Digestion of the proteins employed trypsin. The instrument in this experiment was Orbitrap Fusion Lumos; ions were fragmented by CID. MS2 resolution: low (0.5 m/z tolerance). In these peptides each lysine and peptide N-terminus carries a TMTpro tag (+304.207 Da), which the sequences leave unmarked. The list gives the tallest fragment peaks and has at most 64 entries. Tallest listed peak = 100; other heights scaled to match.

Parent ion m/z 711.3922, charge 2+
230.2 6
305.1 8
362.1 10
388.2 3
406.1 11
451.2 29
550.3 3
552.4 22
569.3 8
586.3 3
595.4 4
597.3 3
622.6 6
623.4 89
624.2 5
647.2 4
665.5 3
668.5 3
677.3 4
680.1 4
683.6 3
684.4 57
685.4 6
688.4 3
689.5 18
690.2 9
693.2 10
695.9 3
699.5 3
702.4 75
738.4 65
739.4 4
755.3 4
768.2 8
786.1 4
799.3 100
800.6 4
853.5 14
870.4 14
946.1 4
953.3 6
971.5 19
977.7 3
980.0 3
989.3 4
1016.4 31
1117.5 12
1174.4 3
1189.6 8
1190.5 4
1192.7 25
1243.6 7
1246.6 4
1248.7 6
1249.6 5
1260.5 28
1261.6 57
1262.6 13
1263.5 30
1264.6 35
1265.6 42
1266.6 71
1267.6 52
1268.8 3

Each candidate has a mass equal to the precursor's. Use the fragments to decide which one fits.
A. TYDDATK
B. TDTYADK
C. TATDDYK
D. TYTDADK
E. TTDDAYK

Answer: A

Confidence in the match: 99%
Ion assignments: {"b(1)": 406.1, "y(1)": 451.2, "y(2)": 552.4, "b(2)": 569.3, "y(3)": 623.4, "y(3) isotope": 624.2, "b(3)": 684.4, "b(3) isotope": 685.4, "precursor-H2O^2+": 702.4, "y(4)": 738.4, "y(4) isotope": 739.4, "b(4)": 799.3, "y(5)": 853.5, "b(5)": 870.4, "b(6)-H2O": 953.3, "b(6)": 971.5, "y(6)": 1016.4}